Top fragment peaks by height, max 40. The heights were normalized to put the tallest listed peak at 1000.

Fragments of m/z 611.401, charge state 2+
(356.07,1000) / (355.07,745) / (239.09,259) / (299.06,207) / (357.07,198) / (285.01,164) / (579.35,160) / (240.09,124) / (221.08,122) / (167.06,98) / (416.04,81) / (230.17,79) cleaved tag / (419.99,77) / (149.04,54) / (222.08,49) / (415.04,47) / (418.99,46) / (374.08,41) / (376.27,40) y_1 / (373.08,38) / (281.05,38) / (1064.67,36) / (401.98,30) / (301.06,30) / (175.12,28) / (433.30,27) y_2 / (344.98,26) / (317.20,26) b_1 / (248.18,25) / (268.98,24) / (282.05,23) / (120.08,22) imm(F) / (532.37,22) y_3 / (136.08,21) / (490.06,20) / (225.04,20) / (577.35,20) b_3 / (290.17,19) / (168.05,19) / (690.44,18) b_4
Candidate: (+229.16)-SIFIVGK(+229.16) - good, 90%
Modifications: a TMT 6/10/11-plex tag on the N-terminus and a TMT 6/10/11-plex tag on K7
Molecular formula: C53[13C]8H102N10[15N]2O13
Calculated mass: 1220.7898 Da
Matched intensity: 6%
Bonds covered: 5 of 6
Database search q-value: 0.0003
Taxon: Oceanidesulfovibrio marinus
Measured neutral mass: 1220.787 Da
Order taken from the database: I2-F3

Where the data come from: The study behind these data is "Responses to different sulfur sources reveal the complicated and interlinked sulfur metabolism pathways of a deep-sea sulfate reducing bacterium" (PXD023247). The sample was prepared from Oceanidesulfovibrio marinus. Recorded for this sample: run type: fraction series; strain: CS1; material: cells. The protease here was trypsin. The mass spectrometer used was Q Exactive Plus, with HCD as the fragmentation method.